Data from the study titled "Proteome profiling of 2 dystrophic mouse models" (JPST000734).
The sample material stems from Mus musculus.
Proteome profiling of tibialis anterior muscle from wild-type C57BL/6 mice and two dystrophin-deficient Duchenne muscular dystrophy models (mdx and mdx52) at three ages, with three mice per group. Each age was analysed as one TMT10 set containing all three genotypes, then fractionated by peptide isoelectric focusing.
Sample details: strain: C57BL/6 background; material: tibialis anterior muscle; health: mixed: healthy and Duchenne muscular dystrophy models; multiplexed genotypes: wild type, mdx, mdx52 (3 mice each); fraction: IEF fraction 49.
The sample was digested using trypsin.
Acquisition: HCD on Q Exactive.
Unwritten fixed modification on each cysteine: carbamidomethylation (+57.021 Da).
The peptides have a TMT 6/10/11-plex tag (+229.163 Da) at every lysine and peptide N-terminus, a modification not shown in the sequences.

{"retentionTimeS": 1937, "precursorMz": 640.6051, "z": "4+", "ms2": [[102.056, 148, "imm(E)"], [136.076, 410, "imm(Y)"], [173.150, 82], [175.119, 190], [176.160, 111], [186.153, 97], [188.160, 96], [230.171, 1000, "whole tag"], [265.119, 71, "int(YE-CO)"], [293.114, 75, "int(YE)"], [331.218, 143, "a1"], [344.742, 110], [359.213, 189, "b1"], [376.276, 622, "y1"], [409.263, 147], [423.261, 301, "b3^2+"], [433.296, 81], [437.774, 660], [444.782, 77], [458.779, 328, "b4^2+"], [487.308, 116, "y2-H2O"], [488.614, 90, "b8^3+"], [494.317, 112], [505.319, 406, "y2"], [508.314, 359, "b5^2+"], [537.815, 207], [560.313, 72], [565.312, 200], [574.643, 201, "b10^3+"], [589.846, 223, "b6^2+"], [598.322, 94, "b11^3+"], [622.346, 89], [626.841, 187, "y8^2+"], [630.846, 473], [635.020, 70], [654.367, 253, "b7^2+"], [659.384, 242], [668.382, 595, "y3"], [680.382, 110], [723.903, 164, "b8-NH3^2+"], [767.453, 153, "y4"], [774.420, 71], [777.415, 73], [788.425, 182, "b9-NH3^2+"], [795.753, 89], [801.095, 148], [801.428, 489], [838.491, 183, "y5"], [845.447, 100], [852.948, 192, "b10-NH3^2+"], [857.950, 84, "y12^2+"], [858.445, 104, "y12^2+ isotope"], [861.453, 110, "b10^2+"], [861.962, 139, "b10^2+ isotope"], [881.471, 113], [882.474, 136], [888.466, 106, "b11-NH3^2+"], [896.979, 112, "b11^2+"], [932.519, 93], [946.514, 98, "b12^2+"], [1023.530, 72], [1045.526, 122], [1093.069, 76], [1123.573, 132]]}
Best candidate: EKEAVYEREEAVYEK - very strong, 99%
Mods: only the fixed ones
Monoisotopic mass: 2558.3837 Da
Error: +3.0 ppm
Matched intensity: 60%
Cleavages seen: 12 of 14
Protein match: Titin (Ttn, A2ASS6)
Protein positions: 9939-9953
Taxon: Mus musculus
Measured neutral mass: 2558.391 Da